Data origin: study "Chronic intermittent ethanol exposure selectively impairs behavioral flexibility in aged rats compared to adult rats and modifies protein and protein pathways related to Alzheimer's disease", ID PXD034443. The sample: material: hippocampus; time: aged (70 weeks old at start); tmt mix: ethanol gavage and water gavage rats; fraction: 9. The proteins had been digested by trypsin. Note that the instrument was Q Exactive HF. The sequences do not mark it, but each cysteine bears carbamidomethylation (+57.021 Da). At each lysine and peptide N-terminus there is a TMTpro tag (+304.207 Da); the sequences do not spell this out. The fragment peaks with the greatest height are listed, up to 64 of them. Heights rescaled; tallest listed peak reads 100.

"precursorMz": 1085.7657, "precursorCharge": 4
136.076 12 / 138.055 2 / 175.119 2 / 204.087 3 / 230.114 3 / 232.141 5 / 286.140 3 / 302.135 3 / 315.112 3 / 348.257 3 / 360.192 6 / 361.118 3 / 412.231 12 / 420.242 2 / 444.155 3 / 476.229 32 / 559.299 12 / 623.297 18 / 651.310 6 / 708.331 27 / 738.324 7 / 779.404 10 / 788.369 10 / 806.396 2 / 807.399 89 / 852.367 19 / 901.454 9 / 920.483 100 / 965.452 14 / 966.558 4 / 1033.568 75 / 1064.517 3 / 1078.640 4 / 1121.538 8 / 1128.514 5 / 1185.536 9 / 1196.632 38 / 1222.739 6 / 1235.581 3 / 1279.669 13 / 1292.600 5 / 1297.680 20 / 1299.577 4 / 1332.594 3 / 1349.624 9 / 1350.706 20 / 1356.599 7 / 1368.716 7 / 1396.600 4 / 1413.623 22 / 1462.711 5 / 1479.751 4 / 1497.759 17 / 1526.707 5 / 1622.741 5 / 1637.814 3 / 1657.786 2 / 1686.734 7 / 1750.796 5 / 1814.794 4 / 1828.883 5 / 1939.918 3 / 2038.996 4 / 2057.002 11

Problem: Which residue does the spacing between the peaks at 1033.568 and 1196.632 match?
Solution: Gap 163.064: tyrosine (Y), residue mass 163.063.

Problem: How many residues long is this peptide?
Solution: Peptide length = 37 residues.

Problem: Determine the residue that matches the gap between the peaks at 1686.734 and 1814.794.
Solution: The gap amounts to 128.060; the matching residue is glutamine (Q) at residue mass 128.059.

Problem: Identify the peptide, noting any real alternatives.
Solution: DCAGVILYTAECATQVALDGIQCLGGNGYINDFPM(ox)GR
How sure: 99%

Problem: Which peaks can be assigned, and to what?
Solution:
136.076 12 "Y immonium" / 138.055 2 "unknown" / 175.119 2 "y(1)" / 204.087 3 "unknown" / 230.114 3 "internal-TQ" / 232.141 5 "y(2)" / 286.140 3 "internal-LDG" / 302.135 3 "internal-TAE" / 315.112 3 "unknown" / 348.257 3 "unknown" / 360.192 6 "unknown" / 361.118 3 "internal-AEC" / 412.231 12 "y(4)-CH4SO" / 420.242 2 "b(1)" / 444.155 3 "unknown" / 476.229 32 "y(4)" / 559.299 12 "y(5)-CH4SO" / 623.297 18 "y(5)" / 651.310 6 "b(3)" / 708.331 27 "b(4)" / 738.324 7 "y(6)" / 779.404 10 "a(5)" / 788.369 10 "y(7)-CH4SO" / 806.396 2 "unknown" / 807.399 89 "b(5)" / 852.367 19 "y(7)" / 901.454 9 "y(8)-CH4SO" / 920.483 100 "b(6)" / 965.452 14 "y(8)" / 966.558 4 "unknown" / 1033.568 75 "b(7)" / 1064.517 3 "y(9)-CH4SO" / 1078.640 4 "unknown" / 1121.538 8 "y(10)-CH4SO" / 1128.514 5 "y(9)" / 1185.536 9 "y(10)" / 1196.632 38 "b(8)" / 1222.739 6 "unknown" / 1235.581 3 "y(11)-CH4SO" / 1279.669 13 "b(9)-H2O" / 1292.600 5 "y(12)-CH4SO" / 1297.680 20 "b(9)" / 1299.577 4 "y(11)" / 1332.594 3 "unknown" / 1349.624 9 "y(13)-CH4SO" / 1350.706 20 "b(10)-H2O" / 1356.599 7 "y(12)" / 1368.716 7 "b(10)" / 1396.600 4 "y(13)-NH3" / 1413.623 22 "y(13)" / 1462.711 5 "y(14)-CH4SO" / 1479.751 4 "b(11)-H2O" / 1497.759 17 "b(11)" / 1526.707 5 "y(14)" / 1622.741 5 "y(15)-CH4SO" / 1637.814 3 "unknown" / 1657.786 2 "b(12)" / 1686.734 7 "y(15)" / 1750.796 5 "y(16)-CH4SO" / 1814.794 4 "y(16)" / 1828.883 5 "unknown" / 1939.918 3 "b(15)-H2O" / 2038.996 4 "b(16)-H2O" / 2057.002 11 "b(16)"

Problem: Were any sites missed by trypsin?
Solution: Count: 0.

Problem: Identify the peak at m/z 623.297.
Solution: The peak at m/z 623.297 is the ion y(5), which here means the last 5 residues (FPMGR), charge 1+.

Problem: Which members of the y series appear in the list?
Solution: y1, y2, y4, y5, y6, y7, y8, y9, y10, y11, y12, y13, y14, y15 and y16.

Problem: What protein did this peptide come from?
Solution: Isovaleryl-CoA dehydrogenase, mitochondrial (Ivd, P12007), residues 357 to 393.